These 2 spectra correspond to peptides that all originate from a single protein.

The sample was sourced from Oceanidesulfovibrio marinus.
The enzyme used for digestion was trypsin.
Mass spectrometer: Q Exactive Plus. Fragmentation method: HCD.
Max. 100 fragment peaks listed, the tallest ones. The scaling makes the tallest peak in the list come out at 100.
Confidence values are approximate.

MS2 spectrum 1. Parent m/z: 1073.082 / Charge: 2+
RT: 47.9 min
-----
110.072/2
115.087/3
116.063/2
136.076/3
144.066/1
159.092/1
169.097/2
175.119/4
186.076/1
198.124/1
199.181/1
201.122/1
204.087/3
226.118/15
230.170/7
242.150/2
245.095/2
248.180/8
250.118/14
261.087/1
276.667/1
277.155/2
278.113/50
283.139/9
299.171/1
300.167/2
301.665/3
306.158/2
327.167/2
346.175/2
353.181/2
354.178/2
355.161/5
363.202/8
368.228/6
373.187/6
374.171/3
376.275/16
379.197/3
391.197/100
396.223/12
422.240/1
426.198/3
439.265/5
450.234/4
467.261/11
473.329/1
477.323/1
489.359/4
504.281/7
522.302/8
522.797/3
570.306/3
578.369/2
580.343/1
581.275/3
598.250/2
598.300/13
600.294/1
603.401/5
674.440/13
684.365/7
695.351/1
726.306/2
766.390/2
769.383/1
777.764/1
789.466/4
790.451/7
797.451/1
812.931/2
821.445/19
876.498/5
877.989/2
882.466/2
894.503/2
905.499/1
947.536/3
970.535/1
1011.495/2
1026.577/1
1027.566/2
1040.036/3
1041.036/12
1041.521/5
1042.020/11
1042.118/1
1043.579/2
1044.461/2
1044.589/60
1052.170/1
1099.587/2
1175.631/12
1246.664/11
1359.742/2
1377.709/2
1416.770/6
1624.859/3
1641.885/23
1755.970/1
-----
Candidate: NYLIPQGLAMPASDANLK[TMT6plex]
Confidence: almost certain
Explained peaks: 376.275 [y1], 489.359 [y2], 603.401 [y3], 674.440 [y4], 789.466 [y5], 876.498 [y6], 947.536 [y7], 1044.589 [y8], 1175.631 [y9], 1246.664 [y10], 1359.742 [y11], 1416.770 [y12], 1641.885 [y14], 821.445 [y14^2], 877.989 [y15^2], 278.113 [b2], 391.197 [b3], 504.281 [b4], 970.535 [b9], 1026.577 [y8-18], 1027.566 [y8-17], 1624.859 [y14-17], 812.931 [y14-17^2], 261.087 [b2-17], 373.187 [b3-18], 374.171 [b3-17], 769.383 [b7-17], 882.466 [b8-17], 250.118 [a2], 363.202 [a3], 169.097 [internal-PA], 198.124 [internal-PQ-28], 226.118 [internal-PQ], 242.150 [internal-GLA], 277.155 [internal-YL], 283.139 [internal-PQG], 299.171 [internal-QGL], 396.223 [internal-IPQG], 467.261 [internal-PQGLA], 598.300 [internal-PQGLAM], 136.076 [imm. Y], 230.170 [tag ion]

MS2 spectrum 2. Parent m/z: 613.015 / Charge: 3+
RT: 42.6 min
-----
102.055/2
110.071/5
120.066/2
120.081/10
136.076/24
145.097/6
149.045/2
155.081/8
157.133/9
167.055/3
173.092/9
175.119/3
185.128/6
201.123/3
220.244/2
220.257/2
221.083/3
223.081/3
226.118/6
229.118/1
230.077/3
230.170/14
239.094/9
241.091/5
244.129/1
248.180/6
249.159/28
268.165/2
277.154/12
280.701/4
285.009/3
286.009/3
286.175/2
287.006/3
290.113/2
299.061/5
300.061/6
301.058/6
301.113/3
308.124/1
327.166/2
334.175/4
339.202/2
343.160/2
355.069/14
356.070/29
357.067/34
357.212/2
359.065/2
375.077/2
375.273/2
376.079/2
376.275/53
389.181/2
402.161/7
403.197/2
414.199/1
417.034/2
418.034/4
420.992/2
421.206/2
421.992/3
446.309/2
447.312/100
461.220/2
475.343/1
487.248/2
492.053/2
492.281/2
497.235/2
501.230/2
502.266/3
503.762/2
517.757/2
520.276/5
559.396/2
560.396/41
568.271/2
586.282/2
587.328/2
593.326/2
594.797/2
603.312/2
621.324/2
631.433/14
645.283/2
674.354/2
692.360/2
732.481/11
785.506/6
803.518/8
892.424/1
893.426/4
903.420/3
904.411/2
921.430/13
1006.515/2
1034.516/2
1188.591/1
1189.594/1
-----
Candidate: LYGSVTANDIATAIAK[TMT6plex]
Confidence: almost certain
Explained peaks: 376.275 [y1], 447.312 [y2], 560.396 [y3], 280.701 [y3^2], 631.433 [y4], 732.481 [y5], 803.518 [y6], 277.154 [b2], 334.175 [b3], 421.206 [b4], 520.276 [b5], 621.324 [b6], 692.360 [b7], 921.430 [b9], 1034.516 [b10], 785.506 [y6-18], 403.197 [b4-18], 502.266 [b5-18], 603.312 [b6-18], 674.354 [b7-18], 903.420 [b9-18], 904.411 [b9-17], 1188.591 [b12-18], 249.159 [a2], 492.281 [a5], 593.326 [a6], 1006.515 [a10], 145.097 [internal-TA-28], 155.081 [internal-TA-18], 157.133 [internal-IA-28], 173.092 [internal-TA], 185.128 [internal-IA], 201.123 [internal-VT], 226.118 [internal-GSV-18], 229.118 [internal-DI], 230.077 [internal-ND], 244.129 [internal-GSV], 268.165 [internal-IAT-18], 286.175 [internal-IAT], 290.113 [internal-YGS-18], 301.113 [internal-AND], 308.124 [internal-YGS], 343.160 [internal-NDI], 357.212 [internal-IATA], 402.161 [internal-TAND], 414.199 [internal-ANDI], 136.076 [imm. Y], 230.170 [tag ion], 1189.594 [b12-18+i]

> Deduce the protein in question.
Large ribosomal subunit protein bL9 (rplI, A0ABX6NK14).

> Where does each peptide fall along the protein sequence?
NYLIPQGLAMPASDANLK (28-45), LYGSVTANDIATAIAK (89-104).

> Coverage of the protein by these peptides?
34 of 216 residues; coverage 16%.